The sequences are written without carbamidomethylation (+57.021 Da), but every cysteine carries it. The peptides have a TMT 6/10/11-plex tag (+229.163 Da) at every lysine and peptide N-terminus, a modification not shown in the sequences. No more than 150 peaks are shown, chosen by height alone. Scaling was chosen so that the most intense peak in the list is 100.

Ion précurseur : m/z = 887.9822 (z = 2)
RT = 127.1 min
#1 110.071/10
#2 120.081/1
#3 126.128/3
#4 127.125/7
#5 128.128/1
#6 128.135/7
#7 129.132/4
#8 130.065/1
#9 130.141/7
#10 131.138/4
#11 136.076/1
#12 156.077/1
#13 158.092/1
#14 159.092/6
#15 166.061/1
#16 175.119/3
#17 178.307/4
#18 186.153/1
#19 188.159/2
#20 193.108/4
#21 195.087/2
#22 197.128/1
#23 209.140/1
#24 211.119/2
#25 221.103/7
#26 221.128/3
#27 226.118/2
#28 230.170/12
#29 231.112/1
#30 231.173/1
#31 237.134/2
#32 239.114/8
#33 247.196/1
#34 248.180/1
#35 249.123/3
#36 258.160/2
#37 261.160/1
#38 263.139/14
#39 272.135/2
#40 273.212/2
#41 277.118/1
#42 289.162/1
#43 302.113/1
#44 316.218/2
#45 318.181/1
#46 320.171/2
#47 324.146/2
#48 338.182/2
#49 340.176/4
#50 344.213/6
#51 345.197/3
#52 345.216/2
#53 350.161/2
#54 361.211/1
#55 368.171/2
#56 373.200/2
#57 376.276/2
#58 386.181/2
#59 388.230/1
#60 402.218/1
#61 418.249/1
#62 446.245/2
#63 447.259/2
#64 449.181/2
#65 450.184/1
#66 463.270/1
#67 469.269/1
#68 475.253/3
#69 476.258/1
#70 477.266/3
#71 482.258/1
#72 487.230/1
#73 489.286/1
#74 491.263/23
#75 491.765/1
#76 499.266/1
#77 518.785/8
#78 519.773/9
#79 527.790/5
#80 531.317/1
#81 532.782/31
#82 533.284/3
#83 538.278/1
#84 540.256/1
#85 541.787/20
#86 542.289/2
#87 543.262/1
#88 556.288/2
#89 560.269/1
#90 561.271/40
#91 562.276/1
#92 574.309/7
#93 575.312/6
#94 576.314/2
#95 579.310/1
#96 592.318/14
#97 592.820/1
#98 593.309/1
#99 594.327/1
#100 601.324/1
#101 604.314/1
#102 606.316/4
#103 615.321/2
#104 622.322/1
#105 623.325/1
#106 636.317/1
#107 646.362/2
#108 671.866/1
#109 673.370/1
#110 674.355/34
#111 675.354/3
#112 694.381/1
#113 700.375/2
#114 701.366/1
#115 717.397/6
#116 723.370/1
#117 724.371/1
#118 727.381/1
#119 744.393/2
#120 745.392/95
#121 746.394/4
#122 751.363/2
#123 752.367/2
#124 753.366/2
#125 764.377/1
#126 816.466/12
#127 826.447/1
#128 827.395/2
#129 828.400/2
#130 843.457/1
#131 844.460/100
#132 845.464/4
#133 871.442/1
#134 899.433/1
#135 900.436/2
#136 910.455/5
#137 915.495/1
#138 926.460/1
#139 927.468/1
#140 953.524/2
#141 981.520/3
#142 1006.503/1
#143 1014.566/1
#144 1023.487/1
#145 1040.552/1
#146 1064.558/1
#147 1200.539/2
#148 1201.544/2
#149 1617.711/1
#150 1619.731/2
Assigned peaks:
y2: 263.139
b1: 345.197
b2: 446.245
b3: 561.271
b4: 674.355
b5: 745.392
b6: 844.460
b7: 981.520
b7^2: 491.263
b8^2: 541.787
b9^2: 615.321
b10^2: 671.866
b11^2: 700.375
b3-H2O: 543.262
b5-H2O: 727.381
b6-H2O: 826.447
b7-H2O^2: 482.258
b8-H2O: 1064.558
b8-H2O^2: 532.782
b9-H2O^2: 606.316
a2: 418.249
a4: 646.362
a5: 717.397
a6: 816.466
a7: 953.524
VH-CO internal: 209.140
HT-CO internal: 211.119
HT-H2O internal: 221.103
TF-CO internal: 221.128
TF-H2O internal: 231.112
VH internal: 237.134
HT internal: 239.114
TF internal: 249.123
FL internal: 261.160
FLG internal: 318.181
VHT-H2O internal: 320.171
VHT internal: 338.182
HTF-H2O internal: 368.171
HTF internal: 386.181
HTFL internal: 499.266
imm(H): 110.071
imm(F): 120.081
intact tag: 230.170
reporter: 126.128
reporter: 127.125
reporter: 128.128
reporter: 128.135
reporter: 129.132
reporter: 130.141
reporter: 131.138
intact tag 13C: 231.173
b7^2 13C: 491.765
b8-H2O^2 13C: 533.284
b8^2 13C: 542.289
b3 13C: 562.276
b4 13C: 675.354
b5 13C: 746.394
b6 13C: 845.464
Plausible peptides:
- DTDIAVHTFLGIPF (99%)
Modifications: only the fixed ones
Explained intensity: 72%
Protein match: Pyrethroid hydrolase Ces2e (Ces2e, Q8BK48)
Position in protein: 50-63
Species: Mus musculus
Specificity: one end was not made by the enzyme

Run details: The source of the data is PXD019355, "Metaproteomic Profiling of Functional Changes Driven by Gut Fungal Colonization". Sampled organism(s): Mus musculus. Sample conditions: material: jejunal tissue. Proteolysis: trypsin. Instrument: Orbitrap Fusion Lumos; fragmentation: HCD.